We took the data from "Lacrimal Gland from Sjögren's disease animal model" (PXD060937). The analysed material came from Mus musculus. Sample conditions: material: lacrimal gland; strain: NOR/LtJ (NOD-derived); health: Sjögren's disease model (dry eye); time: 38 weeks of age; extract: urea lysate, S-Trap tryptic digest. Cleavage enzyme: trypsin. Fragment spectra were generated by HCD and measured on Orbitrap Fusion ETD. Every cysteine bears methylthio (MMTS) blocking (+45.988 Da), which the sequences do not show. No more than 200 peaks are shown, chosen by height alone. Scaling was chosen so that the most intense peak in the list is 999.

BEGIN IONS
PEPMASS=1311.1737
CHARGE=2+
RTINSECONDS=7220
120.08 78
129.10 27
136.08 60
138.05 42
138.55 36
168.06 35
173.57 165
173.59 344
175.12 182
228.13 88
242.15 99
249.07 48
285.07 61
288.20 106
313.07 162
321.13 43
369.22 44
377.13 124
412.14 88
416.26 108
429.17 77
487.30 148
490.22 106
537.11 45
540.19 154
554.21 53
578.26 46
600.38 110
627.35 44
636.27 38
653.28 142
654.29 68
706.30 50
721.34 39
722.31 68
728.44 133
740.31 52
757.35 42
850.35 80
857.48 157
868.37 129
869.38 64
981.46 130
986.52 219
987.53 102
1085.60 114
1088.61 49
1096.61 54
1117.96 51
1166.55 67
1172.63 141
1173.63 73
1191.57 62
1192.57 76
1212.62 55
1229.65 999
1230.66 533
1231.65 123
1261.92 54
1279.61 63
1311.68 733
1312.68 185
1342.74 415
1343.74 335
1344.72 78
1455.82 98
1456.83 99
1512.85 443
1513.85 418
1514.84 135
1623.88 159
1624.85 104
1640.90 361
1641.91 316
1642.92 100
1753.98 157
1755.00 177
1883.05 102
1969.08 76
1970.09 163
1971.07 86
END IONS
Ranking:
#1 YCVQLSQIQGLIGSVEEQLAQLR 0.99
Modifications: only the fixed ones
Formula: C113H189N31O36S2
Calculated monoisotopic mass: 2620.3353 Da
Precursor mass error: -0.9 ppm
Matched intensity: 75%
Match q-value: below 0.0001
Measured neutral mass: 2620.333 Da
Ion assignments: y11 (1229.65) | y11 isotope (1230.66) | y14 (1512.85) | y14 isotope (1513.85) | y12 (1342.74) | y15 (1640.90) | y12 isotope (1343.74) | y15 isotope (1641.91) | y8 (986.52) | y1 (175.12) | y16 isotope (1755.00) | y18 isotope (1970.09) | b2 (313.07) | y15-NH3 (1623.88) | y7 (857.48) | y16 (1753.98) | b4 (540.19) | y4 (487.30) | b5 (653.28) | y10 (1172.63) | y14 2nd isotope (1514.84) | y6 (728.44) | b8 (981.46) | b7 (868.37) | internal-CVQ (377.13) | y11 2nd isotope (1231.65) | y9 (1085.60) | y5 (600.38) | y3 (416.26) | internal-CVQL (490.22) | y2 (288.20) | y8 isotope (987.53) | y15 2nd isotope (1642.92) | internal-QL (242.15) | y13 isotope (1456.83) | y13 (1455.82) | internal-VQ (228.13) | b3 (412.14) | b7-H2O (850.35) | y18 (1969.08) | y10 isotope (1173.63) | b5 isotope (654.29) | b6-H2O (722.31) | b10 (1166.55) | b7 isotope (869.38) | b11 (1279.61) | a2 (285.07) | immonium Y (136.08) | y11-NH3 (1212.62) | y20-H2O 2+ (1096.61) | b6 (740.31) | internal-CV (249.07)